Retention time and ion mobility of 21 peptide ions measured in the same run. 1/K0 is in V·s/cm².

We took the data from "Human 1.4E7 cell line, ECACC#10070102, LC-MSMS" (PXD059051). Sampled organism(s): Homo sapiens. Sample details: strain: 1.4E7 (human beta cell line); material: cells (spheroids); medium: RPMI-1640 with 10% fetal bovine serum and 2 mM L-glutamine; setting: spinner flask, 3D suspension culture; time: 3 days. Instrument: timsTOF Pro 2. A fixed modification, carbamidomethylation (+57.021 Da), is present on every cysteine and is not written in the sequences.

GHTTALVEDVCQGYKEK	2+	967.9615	17.5	1.226
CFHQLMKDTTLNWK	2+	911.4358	25.3	1.150
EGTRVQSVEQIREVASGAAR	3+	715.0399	21.5	0.933
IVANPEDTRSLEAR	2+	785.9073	14.7	1.095
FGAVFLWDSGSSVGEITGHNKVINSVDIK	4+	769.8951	37.7	0.970
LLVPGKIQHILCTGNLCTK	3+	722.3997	32.5	0.929
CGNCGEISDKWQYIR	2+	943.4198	24.1	1.127
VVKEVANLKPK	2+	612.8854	9.5	0.944
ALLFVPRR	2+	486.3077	23.9	0.835
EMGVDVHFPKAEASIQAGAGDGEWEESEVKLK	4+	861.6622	31.4	1.086
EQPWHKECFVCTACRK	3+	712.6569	14.0	0.906
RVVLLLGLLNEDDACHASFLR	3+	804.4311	40.6	1.024
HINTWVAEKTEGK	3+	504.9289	12.1	0.803
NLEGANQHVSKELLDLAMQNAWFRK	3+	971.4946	39.2	1.153
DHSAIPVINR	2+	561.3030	17.5	0.865
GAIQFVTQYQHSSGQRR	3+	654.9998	20.6	0.871
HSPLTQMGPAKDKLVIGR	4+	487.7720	19.2	0.774
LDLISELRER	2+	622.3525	32.1	0.960
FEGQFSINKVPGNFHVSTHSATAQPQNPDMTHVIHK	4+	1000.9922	26.3	1.100
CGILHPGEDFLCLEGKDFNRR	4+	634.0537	31.7	0.848
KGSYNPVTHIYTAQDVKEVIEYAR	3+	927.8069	32.4	1.129